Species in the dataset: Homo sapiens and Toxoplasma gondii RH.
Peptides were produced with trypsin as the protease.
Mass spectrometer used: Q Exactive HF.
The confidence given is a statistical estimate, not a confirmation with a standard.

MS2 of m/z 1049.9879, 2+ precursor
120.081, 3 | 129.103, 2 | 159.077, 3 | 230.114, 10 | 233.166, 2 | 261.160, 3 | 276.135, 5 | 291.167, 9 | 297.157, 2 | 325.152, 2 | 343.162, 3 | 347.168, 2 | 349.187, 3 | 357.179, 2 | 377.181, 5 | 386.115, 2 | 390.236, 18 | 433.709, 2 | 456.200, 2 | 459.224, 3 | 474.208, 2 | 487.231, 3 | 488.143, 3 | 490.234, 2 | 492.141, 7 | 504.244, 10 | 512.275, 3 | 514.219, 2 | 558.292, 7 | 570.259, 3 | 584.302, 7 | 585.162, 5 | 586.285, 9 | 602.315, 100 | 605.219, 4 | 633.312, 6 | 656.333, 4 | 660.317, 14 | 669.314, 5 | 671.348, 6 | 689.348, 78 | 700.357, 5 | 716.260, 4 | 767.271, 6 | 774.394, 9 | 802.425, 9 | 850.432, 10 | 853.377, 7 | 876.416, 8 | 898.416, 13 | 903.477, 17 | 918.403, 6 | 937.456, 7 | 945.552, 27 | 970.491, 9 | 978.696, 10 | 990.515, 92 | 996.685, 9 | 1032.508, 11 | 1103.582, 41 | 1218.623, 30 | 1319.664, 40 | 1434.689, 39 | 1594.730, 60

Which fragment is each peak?
y3 291.167, y4 390.236, y6 602.315, y7 689.348, y8 802.425, y9 903.477, y10 990.515, y11 1103.582, y12 1218.623, y13 1319.664, y14 1434.689, b2 159.077, b3 230.114, b4 377.181, b15 1594.730, y1-H2O 129.103, y6-H2O 584.302, y7-H2O 671.348, y16-NH3++ 853.377, b5-H2O 487.231, a4 349.187, internal-FQ 276.135, internal-C(+57.02)DTD 492.141, imm. F 120.081

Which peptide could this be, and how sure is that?
SAAFQC(+57.02)DTDISTLSPDVGSK
Estimated confidence: confident, 99%

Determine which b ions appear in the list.
b2, b3, b4 and b15.

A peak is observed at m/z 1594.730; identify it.
What appears at m/z 1594.730 is b15, namely the first 15 residues (SAAFQCDTDISTLSP), charge 1+.

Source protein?
SRS53B (BN1205_100500, A0A0F7V5F4, Toxoplasma gondii), residues 305 to 324; the same sequence is also encoded elsewhere (other genes: 1).